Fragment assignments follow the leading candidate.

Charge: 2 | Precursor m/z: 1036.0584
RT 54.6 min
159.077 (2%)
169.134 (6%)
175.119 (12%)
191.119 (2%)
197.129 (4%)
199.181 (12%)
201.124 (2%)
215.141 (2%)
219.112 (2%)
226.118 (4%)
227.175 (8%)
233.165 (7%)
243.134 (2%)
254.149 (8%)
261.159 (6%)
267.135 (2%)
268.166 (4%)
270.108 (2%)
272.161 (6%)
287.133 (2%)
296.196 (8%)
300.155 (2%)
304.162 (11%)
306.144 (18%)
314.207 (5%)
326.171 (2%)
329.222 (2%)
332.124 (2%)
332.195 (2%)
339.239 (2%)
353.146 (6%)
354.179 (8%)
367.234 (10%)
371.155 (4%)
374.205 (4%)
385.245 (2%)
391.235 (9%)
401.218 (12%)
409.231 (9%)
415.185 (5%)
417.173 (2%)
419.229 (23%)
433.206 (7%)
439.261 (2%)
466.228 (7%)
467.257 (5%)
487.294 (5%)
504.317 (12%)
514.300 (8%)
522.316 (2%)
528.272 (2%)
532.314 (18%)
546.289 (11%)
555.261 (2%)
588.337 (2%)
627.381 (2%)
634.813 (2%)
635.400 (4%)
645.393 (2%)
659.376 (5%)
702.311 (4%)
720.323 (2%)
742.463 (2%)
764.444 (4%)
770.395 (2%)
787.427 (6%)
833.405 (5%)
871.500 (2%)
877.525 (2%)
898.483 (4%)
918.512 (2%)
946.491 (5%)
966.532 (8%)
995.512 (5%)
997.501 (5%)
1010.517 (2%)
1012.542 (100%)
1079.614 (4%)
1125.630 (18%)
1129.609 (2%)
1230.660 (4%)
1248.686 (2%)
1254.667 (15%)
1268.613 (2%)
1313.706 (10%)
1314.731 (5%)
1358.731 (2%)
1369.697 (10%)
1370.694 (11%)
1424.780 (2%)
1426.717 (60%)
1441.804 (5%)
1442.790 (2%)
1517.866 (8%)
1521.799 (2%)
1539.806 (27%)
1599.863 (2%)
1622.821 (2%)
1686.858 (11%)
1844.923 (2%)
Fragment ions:
175.119	y1 +R
304.162	y2 +E
433.206	y3 +E
546.289	y4 +L
659.376	y5 +I
787.427	y6 +Q
1012.542	y8 +PQ
1125.630	y9 +I
1254.667	y10 +E
1369.697	y11 +D
1426.717	y12 +G
1539.806	y13 +I
770.395	y13++
1686.858	y14 +F
1844.923	y16 +SA
227.175	b2 +IL
314.207	b3 +S
385.245	b4 +A
532.314	b5 +F
645.393	b6 +I
946.491	b9 +GDE
287.133	y2-NH3
528.272	y4-H2O
995.512	y8-NH3
1521.799	y13-H2O
296.196	b3-H2O
367.234	b4-H2O
514.300	b5-H2O
627.381	b6-H2O
199.181	a2
504.317	a5
159.077	int. SA
191.119	int. AF-CO
201.124	int. LS
215.141	int. EI-CO
219.112	int. AF
226.118	int. PQ
233.165	int. FI-CO
243.134	int. EI
254.149	int. LSA-H2O
261.159	int. FI
272.161	int. LSA
306.144	int. SAF
332.195	int. AFI
354.179	int. PQQ
415.185	int. IGDE
419.229	int. LSAF
1370.694	y11 isotope
Candidate: ILSAFIGDEIPQQILEER
Estimated probability: 99%
Modified residues: none
Calculated monoisotopic mass: 2070.0997 Da
Intensity explained: 72%
Measured neutral mass: 2070.102 Da
Stretches of unproven order: P11-Q12

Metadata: The sample was prepared from Salmonella enterica subsp. enterica serovar Cerro. Sample conditions: strain: Cerro 87; material: cell lysate pull-down; medium: LB; treatment: PT-modified DNA probe B12 pull-down. The protein sample was treated with trypsin for digestion. The experiment used Q Exactive as its mass spectrometer.